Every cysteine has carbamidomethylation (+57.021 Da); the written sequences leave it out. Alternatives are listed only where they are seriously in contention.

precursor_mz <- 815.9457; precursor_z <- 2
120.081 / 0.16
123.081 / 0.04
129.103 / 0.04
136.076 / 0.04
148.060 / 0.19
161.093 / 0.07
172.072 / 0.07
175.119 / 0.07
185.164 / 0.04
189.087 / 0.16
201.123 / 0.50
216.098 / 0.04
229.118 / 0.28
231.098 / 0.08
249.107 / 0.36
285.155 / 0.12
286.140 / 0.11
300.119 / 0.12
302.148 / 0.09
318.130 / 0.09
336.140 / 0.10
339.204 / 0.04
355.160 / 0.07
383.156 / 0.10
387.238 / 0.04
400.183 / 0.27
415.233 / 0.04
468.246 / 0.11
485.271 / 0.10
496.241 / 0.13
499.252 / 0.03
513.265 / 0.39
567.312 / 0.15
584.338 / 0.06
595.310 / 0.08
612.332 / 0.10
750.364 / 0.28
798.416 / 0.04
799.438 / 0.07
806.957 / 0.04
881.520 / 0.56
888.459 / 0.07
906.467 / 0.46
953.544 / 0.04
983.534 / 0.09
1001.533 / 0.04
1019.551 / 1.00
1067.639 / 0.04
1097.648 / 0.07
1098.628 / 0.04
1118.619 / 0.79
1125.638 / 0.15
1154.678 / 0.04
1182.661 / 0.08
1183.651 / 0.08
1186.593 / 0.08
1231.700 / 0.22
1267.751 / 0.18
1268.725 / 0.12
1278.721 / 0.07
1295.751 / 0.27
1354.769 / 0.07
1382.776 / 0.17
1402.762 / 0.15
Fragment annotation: 120.08 = imm F, 148.06 = y1, 161.09 = internal ST-CO, 172.07 = internal GN, 189.09 = internal ST, 201.12 = a2, 229.12 = b2, 231.10 = y2-H2O, 249.11 = y2, 285.16 = internal LGN, 286.14 = b3, 302.15 = internal PFG, 318.13 = y3-H2O, 336.14 = y3, 383.16 = b4-NH3, 400.18 = b4, 415.23 = internal PFGL, 485.27 = a5, 496.24 = b5-NH3, 513.27 = b5, 584.34 = a6, 595.31 = b6-NH3, 612.33 = b6, 750.36 = y7, 881.52 = b8, 888.46 = y8-H2O, 906.47 = y8, 1001.53 = y9-H2O, 1019.55 = y9, 1097.65 = a10, 1118.62 = y10, 1125.64 = b10, 1182.66 = b11, 1231.70 = y11, 1267.75 = a12, 1278.72 = b12-NH3, 1295.75 = b12, 1382.78 = b13, 1402.76 = y13
Best hit: DLGNLVLRPFGLSTE [99%]
Mods: none; Molecular formula: C73H119N19O23; Mass error: +2.6 ppm; Share of listed intensity explained: 84%; Cleavages seen: 12 of 14; From protein: Tetratricopeptide repeat protein 1 (TTC1, Q99614); Position in protein: 253-267; Protein's organism: Homo sapiens; Neutral mass: 1629.877 Da

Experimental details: Origin (species): Homo sapiens. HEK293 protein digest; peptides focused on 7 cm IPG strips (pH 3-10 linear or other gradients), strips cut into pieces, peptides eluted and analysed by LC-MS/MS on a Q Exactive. Conditions of this sample: run type: fraction series; strain: HEK293; material: cells; fraction: 06. The technique used to fragment the peptides was HCD.